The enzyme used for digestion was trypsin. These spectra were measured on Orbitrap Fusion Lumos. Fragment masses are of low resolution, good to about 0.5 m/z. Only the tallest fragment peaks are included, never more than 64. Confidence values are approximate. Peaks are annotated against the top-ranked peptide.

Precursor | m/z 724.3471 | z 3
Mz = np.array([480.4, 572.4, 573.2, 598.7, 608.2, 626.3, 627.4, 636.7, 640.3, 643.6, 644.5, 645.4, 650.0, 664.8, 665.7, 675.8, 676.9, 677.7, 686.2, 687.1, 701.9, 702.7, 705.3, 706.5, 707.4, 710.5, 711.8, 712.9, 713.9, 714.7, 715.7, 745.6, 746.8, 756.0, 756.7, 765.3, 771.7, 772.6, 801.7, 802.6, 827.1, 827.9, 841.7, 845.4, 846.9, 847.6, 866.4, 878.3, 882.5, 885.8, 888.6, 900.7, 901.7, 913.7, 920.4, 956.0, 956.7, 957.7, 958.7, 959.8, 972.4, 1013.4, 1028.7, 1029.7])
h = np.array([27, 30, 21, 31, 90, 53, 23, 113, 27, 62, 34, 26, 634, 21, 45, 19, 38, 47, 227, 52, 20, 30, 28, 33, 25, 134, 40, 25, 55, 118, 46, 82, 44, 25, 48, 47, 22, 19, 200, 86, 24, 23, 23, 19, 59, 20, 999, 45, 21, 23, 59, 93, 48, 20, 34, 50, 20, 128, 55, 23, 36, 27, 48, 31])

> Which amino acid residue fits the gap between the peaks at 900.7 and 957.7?
The match is glycine (G): gap 57.0, residue mass 57.0.

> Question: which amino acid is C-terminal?
Lysine [K].

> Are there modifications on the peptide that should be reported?
No modifications to list.

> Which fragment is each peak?
643.6: y5, 714.7: y6 +A, 801.7: y7 +S, 900.7: y8 +V, 957.7: y9 +G, 745.6: b6, 913.7: b8 +PA, 1028.7: b9 +D, 608.2: b10^2 +W, 636.7: b11^2 +G, 686.2: b12^2 +V, 644.5: y5 isotope, 715.7: y6 isotope, 802.6: y7 isotope, 901.7: y8 isotope, 958.7: y9 isotope, 1029.7: b9 isotope

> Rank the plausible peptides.
RPENTFPADWGVSAYFADK - secure

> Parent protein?
Aminotransferase (SELMODRAFT_177017, D8S5D5), residues 392 to 410.

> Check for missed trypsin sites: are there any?
None present.

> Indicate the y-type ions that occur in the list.
y5, y6, y7, y8 and y9.